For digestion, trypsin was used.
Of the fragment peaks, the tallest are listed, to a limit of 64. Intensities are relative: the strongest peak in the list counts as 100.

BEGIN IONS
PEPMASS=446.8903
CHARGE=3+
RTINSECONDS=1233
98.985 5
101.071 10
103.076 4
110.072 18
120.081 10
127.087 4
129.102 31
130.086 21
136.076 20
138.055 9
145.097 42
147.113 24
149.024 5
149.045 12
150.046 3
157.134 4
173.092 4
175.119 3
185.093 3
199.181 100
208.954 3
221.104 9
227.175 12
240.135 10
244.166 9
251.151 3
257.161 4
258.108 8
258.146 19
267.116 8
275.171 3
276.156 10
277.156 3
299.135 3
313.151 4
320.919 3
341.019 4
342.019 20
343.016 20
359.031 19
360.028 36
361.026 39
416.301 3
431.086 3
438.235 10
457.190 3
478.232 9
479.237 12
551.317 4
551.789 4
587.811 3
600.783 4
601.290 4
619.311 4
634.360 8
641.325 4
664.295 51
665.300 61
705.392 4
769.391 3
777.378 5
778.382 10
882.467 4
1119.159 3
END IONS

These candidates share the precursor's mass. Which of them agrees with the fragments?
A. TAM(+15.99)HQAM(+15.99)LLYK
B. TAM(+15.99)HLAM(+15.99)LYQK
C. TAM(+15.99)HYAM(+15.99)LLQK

Option B, TAM(+15.99)HLAM(+15.99)LYQK.

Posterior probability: 0.99
Ion assignments:
mz,ion
147.11,y1
275.17,y2
438.24,y3
551.32,y4
769.39,y6
882.47,y7
619.31,y10++
173.09,b2
457.19,b4
129.10,y1-H2O
130.09,y1-NH3
257.16,y2-H2O
258.15,y2-NH3
634.36,y5-CH4SO
705.39,y6-CH4SO
145.10,a2
101.07,Imm-Q
110.07,Imm-H
136.08,Imm-Y